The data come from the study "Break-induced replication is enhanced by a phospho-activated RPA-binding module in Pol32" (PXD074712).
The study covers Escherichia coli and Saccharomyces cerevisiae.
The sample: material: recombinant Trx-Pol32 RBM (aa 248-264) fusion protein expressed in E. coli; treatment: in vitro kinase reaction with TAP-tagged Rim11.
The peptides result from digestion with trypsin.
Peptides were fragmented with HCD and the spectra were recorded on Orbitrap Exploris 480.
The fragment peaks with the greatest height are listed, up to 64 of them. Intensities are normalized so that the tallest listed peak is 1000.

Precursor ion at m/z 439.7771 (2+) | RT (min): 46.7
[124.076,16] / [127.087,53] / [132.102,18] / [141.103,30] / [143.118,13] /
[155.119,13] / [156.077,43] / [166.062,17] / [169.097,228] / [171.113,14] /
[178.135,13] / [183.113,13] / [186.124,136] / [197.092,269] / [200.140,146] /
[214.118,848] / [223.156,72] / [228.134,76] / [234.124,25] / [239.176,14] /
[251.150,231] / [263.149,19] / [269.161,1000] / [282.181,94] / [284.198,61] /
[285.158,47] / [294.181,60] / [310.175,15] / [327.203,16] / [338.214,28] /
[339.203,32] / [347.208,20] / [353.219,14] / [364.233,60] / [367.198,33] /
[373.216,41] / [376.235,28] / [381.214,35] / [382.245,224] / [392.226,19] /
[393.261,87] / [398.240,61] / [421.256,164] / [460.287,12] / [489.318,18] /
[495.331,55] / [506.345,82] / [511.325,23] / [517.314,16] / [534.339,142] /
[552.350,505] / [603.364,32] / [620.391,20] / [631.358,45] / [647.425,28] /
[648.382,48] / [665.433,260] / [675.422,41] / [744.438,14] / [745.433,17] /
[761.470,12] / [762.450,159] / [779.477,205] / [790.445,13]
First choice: VNIGLLHL [firm, 99%]
Modified residues: none
Formula: C41H71N11O10
Mass error: +1.3 ppm
Share of listed intensity explained: 75%
Cleavages seen: 7 of 7
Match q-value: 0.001
From protein: UPF0047 protein YjbQ (yjbQ, P0AF49)
Protein's organism: Escherichia coli
Observed mass: 877.540 Da
Peak annotations:
* 132.102 = y1
* 269.161 = y2
* 382.245 = y3
* 495.331 = y4
* 552.350 = y5
* 665.433 = y6
* 779.477 = y7
* 214.118 = b2
* 327.203 = b3
* 251.150 = y2-H2O
* 364.233 = y3-H2O
* 762.450 = y7-NH3
* 197.092 = b2-NH3
* 310.175 = b3-NH3
* 367.198 = b4-NH3
* 186.124 = a2
* 143.118 = int IG-CO
* 171.113 = int IG
* 200.140 = int NI-CO
* 228.134 = int NI
* 284.198 = int IGL
* 285.158 = int NIG
* 398.240 = int NIGL
* 421.256 = int GLLH